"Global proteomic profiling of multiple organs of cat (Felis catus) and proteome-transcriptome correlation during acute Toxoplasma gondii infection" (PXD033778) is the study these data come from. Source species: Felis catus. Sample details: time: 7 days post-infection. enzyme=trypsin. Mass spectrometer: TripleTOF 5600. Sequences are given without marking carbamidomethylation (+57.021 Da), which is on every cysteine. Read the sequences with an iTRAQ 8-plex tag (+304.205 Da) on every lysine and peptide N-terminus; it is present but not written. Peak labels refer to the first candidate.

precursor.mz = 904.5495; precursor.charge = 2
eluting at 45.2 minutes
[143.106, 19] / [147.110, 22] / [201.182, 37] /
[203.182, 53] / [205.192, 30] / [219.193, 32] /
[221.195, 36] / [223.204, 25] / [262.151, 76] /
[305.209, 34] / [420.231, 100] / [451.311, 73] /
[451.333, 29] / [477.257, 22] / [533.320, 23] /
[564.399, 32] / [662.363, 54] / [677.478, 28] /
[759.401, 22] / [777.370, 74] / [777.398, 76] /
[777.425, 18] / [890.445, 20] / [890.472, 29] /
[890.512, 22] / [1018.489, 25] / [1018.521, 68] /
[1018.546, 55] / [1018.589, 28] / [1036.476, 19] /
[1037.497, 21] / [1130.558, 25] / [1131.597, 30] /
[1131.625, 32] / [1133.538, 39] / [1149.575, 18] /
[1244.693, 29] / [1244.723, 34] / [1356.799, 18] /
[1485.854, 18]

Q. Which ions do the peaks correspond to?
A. [(451.311, "y1+ +K"), (564.399, "y2+ +I"), (677.478, "y3+ +L"), (420.231, "b1+ +D"), (533.320, "b2+ +L"), (662.363, "b3+ +E"), (777.398, "b4+ +D"), (890.472, "b5+ +L"), (1018.546, "b6+ +Q"), (1131.625, "b7+ +I"), (1244.693, "b8+ +L"), (305.209, "intact tag")]

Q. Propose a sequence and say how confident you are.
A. DLEDLQILIK [very strong, 99%]

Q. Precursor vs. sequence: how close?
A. m/z (calc) = 904.5531; error = -4.0 ppm.